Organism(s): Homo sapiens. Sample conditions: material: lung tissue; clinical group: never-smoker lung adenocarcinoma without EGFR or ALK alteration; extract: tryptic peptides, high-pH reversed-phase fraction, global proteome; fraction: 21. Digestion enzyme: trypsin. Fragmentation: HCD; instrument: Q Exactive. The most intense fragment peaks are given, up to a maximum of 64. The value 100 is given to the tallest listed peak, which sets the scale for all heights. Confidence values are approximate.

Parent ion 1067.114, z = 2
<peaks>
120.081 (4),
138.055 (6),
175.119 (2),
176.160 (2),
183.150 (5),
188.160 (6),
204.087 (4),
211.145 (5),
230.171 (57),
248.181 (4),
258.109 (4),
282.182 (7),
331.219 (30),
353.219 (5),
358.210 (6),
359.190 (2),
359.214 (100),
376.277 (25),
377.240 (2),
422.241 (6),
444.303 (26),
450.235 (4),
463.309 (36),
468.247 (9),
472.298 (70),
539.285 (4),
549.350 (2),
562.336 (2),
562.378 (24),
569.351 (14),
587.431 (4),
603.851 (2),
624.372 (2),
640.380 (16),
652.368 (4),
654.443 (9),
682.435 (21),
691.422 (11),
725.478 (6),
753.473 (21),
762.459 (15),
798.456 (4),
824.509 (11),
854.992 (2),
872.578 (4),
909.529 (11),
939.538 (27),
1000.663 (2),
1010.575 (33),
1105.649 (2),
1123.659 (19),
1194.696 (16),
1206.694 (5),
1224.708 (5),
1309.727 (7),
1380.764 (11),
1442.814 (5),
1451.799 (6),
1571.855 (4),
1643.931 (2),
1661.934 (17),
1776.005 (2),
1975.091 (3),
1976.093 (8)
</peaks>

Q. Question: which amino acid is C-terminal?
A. The residue is lysine (K).

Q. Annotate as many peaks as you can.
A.
- 120.081: immonium F
- 183.150: int. LP-CO
- 211.145: int. LP
- 230.171: tag ion
- 258.109: int. AAD
- 282.182: int. PLA
- 331.219: a1
- 353.219: int. PLAA
- 359.214: b1
- 376.277: y1
- 444.303: a2
- 463.309: y2
- 468.247: int. PLAAD
- 472.298: b2
- 539.285: int. PLAADA
- 562.336: y8^2
- 562.378: y3
- 569.351: b3
- 654.443: a4
- 682.435: b4
- 691.422: y4
- 725.478: a5
- 753.473: b5
- 762.459: y5
- 824.509: b6
- 909.529: y6
- 939.538: b7
- 1010.575: b8
- 1105.649: b9-H2O
- 1123.659: b9
- 1194.696: y9
- 1206.694: b10-H2O
- 1224.708: b10
- 1309.727: y10
- 1380.764: y11
- 1442.814: b12
- 1451.799: y12
- 1571.855: b13
- 1643.931: y14-H2O
- 1661.934: y14

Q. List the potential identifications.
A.
1. (tmt)-ELPLAADALTFAEVSK(tmt)	0.99

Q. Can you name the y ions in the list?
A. y1, y2, y3, y4, y5, y6, y8, y9, y10, y11, y12 and y14.

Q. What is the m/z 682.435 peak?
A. Peak m/z 682.435 -> b4: the first 4 residues (ELPL), charge 1+.

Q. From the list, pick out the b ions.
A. b1, b2, b3, b4, b5, b6, b7, b8, b9, b10, b12 and b13.

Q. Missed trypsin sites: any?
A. Count: 0.